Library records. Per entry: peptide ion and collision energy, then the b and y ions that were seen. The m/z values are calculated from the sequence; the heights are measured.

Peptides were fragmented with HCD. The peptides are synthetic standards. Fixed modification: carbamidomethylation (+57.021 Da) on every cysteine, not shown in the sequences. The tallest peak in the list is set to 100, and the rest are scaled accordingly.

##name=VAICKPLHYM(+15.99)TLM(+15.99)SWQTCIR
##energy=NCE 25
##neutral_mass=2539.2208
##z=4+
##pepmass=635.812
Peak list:
677.340 <100> "y5"
549.281 <72> "y4"
839.412 <51> "b14(2+)"
795.896 <38> "b13(2+)"
722.378 <20> "b12(2+)"
448.234 <18> "y3"
615.312 <15> "b10(2+)"
665.836 <12> "b11(2+)"
621.970 <11> "b15(3+)"
175.119 <11> "y1"
530.933 <10> "b13(3+)"
171.113 <9> "b2"
932.451 <7> "b15(2+)"
444.226 <6> "b11(3+)"
444.228 <6> "b4"
698.339 <6> "b17(3+)"
275.144 <6> "y4(2+)"
432.213 <6> "y6(2+)"
559.944 <6> "b14(3+)"
288.203 <5> "y2"
$$$$

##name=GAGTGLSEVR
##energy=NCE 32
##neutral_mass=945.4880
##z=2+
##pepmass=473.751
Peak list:
660.367 <100> "y6"
490.262 <64> "y4"
818.437 <38> "y8"
274.187 <32> "y2"
603.346 <30> "y5"
129.066 <22> "b2"
175.119 <19> "y1"
761.415 <16> "y7"
186.087 <12> "b3"
403.230 <9> "y3"
287.135 <9> "b4"
381.211 <3> "y7(2+)"
302.177 <2> "y5(2+)"
344.156 <1> "b5"
457.241 <1> "b6"
$$$$

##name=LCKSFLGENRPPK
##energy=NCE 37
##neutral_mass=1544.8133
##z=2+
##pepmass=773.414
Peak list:
797.426 <100> "y7"
1144.611 <98> "y10"
1057.579 <71> "y9"
910.510 <62> "y8"
341.218 <49> "y3"
244.166 <48> "y2"
274.122 <45> "b2"
1272.706 <36> "y11"
611.362 <34> "y5"
740.405 <24> "y6"
636.857 <19> "y11(2+)"
147.113 <19> "y1"
489.249 <17> "b4"
$$$$

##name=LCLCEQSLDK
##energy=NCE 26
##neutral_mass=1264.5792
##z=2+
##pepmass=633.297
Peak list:
992.472 <100> "y8"
274.122 <68> "b2"
879.388 <56> "y7"
576.755 <39> "y9(2+)"
719.357 <16> "y6"
1152.502 <12> "y9"
387.206 <11> "b3"
462.256 <10> "y4"
262.140 <9> "y2"
590.314 <7> "y5"
147.113 <5> "y1"
496.740 <4> "y8(2+)"
375.224 <4> "y3"
547.237 <3> "b4"
804.338 <2> "b6"
1119.481 <2> "b9"
676.279 <2> "b5"
891.370 <1> "b7"
1004.454 <1> "b8"
440.197 <1> "y7(2+)"
$$$$

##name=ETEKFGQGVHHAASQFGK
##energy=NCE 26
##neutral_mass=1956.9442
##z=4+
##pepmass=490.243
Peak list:
569.791 <100> "y11(2+)"
490.913 <39> "y14(3+)"
576.625 <32> "y16(3+)"
533.611 <31> "y15(3+)"
491.746 <31> "y9(2+)"
566.293 <22> "y5"
662.331 <20> "y13(2+)"
625.799 <16> "b11(2+)"
351.203 <15> "y3"
610.308 <15> "y17(3+)"
423.217 <14> "y8(2+)"
735.865 <14> "y14(2+)"
637.330 <14> "y6"
708.367 <13> "y7"
380.197 <13> "y11(3+)"
240.134 <12> "y4(2+)"
441.890 <10> "y13(3+)"
541.281 <9> "y10(2+)"
204.134 <9> "y2"
633.821 <8> "y12(2+)"
845.426 <8> "y8"
147.113 <7> "y1"
479.261 <5> "y4"
488.235 <4> "b4"
231.098 <3> "b2"
422.883 <2> "y12(3+)"
740.352 <1> "b14(2+)"
493.904 <1> "b14(3+)"
319.169 <1> "y6(2+)"
361.189 <1> "y10(3+)"
328.167 <1> "y9(3+)"
283.650 <1> "y5(2+)"
$$$$

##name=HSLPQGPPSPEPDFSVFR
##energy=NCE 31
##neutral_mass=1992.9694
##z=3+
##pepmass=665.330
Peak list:
867.436 <100> "y7"
620.315 <73> "b6"
1093.531 <59> "y9"
655.356 <35> "y5"
434.222 <32> "y7(2+)"
1277.616 <29> "y11"
687.838 <28> "y12(2+)"
901.453 <25> "b9"
310.661 <23> "b6(2+)"
338.182 <23> "b3"
563.294 <21> "b5"
282.150 <17> "b5(2+)"
547.269 <16> "y9(2+)"
225.098 <15> "b2"
770.383 <14> "y6"
359.188 <13> "b7(2+)"
1127.548 <9> "b11"
564.278 <9> "b11(2+)"
1180.563 <9> "y10"
996.479 <8> "y8"
508.288 <8> "y4"
175.119 <7> "y1"
717.368 <5> "b7"
322.187 <5> "y2"
421.256 <2> "y3"
451.230 <2> "b9(2+)"
716.349 <1> "y13(2+)"
435.235 <1> "b4"
407.714 <1> "b8(2+)"
639.312 <1> "y11(2+)"
$$$$